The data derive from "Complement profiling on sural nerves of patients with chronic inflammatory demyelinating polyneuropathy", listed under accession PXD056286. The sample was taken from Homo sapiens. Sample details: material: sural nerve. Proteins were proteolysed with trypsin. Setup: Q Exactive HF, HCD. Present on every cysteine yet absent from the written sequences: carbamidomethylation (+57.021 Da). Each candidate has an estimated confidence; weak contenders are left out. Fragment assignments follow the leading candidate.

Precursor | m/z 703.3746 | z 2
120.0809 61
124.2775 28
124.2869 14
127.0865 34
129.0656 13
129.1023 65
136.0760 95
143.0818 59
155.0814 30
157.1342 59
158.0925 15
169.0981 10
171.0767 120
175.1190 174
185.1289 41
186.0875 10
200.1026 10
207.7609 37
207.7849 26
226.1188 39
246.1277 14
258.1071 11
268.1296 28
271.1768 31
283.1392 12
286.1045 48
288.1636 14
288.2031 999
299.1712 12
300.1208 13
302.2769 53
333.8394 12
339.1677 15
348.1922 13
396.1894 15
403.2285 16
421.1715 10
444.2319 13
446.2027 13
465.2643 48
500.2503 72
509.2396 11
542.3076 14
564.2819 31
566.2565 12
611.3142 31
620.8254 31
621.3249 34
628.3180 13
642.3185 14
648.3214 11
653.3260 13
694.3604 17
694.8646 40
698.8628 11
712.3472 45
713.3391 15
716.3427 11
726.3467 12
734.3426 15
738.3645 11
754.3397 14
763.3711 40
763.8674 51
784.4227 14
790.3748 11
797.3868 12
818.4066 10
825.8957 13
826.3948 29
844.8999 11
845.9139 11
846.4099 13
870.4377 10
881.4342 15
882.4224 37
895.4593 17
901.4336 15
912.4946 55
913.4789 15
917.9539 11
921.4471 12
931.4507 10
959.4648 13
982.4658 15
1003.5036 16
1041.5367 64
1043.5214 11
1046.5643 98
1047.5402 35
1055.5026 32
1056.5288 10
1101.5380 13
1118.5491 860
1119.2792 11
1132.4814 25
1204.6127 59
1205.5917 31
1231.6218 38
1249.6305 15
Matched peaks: y1 (175.1190), y2 (288.2031), y3 (403.2285), y7 2+ (465.2643), y9 2+ (611.3142), b2 (185.1289), b3 (348.1922), b6 (734.3426), b9 (1118.5491), b10 (1231.6218), y1-NH3 (158.0925), y2-NH3 (271.1768), y4-NH3 (542.3076), y6-NH3 (784.4227), y7-NH3 (912.4946), y8-NH3 (1041.5367), a2 (157.1342), prec-H2O 2+ (694.3604), prec-NH3 2+ (694.8646), internal EQ (258.1071), internal YEQ (421.1715), immonium Y (136.0760)
Putative peptide: ALYEQEIRDLR
Probability correct: 0.99
Not ruled out: none in contention
Molecular formula: C61H100N18O20
Precursor error: -1.1 ppm
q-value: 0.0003
Protein match: Neurofilament light polypeptide (NEFL, P07196)
Species: Homo sapiens
Residues the ladder does not order: A1-L2, Q5-E6, I7-R8